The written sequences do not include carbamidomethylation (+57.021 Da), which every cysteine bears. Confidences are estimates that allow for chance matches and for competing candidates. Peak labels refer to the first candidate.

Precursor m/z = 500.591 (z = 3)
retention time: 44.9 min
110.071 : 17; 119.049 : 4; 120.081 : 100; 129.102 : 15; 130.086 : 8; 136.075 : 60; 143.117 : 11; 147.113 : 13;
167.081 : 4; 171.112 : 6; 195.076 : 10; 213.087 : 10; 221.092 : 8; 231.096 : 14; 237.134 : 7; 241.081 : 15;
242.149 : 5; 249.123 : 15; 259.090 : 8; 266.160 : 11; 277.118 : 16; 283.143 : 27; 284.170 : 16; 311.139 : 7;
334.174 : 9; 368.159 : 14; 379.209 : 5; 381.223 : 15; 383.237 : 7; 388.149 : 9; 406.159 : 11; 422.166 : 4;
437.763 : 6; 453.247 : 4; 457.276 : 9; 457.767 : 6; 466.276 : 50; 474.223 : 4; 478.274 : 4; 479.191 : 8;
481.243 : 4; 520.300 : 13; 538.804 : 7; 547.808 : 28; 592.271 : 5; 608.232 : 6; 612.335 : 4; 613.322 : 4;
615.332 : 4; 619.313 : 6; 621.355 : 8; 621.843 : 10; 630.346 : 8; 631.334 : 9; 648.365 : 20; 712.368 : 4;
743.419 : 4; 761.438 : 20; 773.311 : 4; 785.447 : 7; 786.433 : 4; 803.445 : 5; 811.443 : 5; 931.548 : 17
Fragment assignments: H immonium = 110.071, F immonium = 120.081, y1-H2O = 129.102, y1-NH3 = 130.086, Y immonium = 136.075, int. GL-CO = 143.117, y1 = 147.113, int. GL = 171.112, int. YG = 221.092, a2 = 231.096, int. HV = 237.134, b2-H2O = 241.081, int. LQ = 242.149, int. EF-CO = 249.123, b2 = 259.090, y2-H2O = 266.160, int. EF = 277.118, int. FY-CO = 283.143, y2 = 284.170, int. FY = 311.139, int. YGL = 334.174, int. FYG = 368.159, int. LQH = 379.209, y6++ = 381.223, y3 = 383.237, b3-H2O = 388.149, b3 = 406.159, y7++ = 437.763, y8-NH3++ = 457.767, y8++ = 466.276, int. LQHV = 478.274, int. FYGL = 481.243, y4 = 520.300, y9++ = 547.808, b5-H2O = 608.232, y5-NH3 = 631.334, y5 = 648.365, y6 = 761.438, y8 = 931.548
Proposed sequence: EEFYGLLQHVHK (high, 99%)
PTMs: none; Elemental formula: C70H102N18O19; Explained intensity: 81%; Backbone bonds with an ion: 10 of 11; Source protein: Partitioning defective 6 homolog beta (PARD6B, Q9BYG5); Location: 41-52; Precursor neutral mass: 1498.751 Da

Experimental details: Sample origin: Homo sapiens. Ion dissociation was performed by HCD.